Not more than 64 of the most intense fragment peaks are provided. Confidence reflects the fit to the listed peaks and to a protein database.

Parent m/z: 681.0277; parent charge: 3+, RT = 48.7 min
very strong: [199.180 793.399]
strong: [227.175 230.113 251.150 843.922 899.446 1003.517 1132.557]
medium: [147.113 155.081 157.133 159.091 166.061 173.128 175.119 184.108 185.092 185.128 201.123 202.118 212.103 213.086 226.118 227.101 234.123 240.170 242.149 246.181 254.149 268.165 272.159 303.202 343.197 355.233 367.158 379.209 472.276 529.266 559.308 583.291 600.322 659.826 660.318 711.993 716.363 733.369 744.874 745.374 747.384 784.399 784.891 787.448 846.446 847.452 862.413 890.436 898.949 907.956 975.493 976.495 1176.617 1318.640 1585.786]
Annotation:
147.113 → y1
246.181 → y2
303.202 → y3
787.448 → y7
1003.517 → y9
1132.557 → y10
1318.640 → y11
659.826 → y11 2+
716.363 → y12 2+
744.874 → y13 2+
1585.786 → y14
793.399 → y14 2+
843.922 → y15 2+
907.956 → y16 2+
227.175 → b2
355.233 → b3
899.446 → y8-NH3
784.399 → y14-H2O 2+
784.891 → y14-NH3 2+
898.949 → y16-H2O 2+
199.180 → a2
155.081 → int(PG)
202.118 → int(QT-CO)
212.103 → int(QT-H2O)
230.113 → int(QT)
242.149 → int(IQ)
268.165 → int(PGL)
343.197 → int(IQT)
583.291 → int(PGLWE)
159.091 → Imm-W
745.374 → y13 2+ isotope
Putative peptide: IIQTPGLWESENQNKGVK
Estimated confidence: very high, 99%
Lower-ranked matches: none
Monoisotopic mass: 2040.0640 Da
Precursor error: -1.3 ppm
Matched intensity: 66%
Bond coverage: 12 of 17
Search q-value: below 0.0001
Species: Homo sapiens
Residues whose order the peaks leave open: S10-E11, N12-K15

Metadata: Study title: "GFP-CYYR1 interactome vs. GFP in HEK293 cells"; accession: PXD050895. Organism: Homo sapiens. Conditions of this sample: strain: HEK293; material: cell lysate; extract: GFP-Trap affinity pull-down. Peptides were produced with trypsin as the protease. Data were collected with HCD fragmentation on Q Exactive HF-X.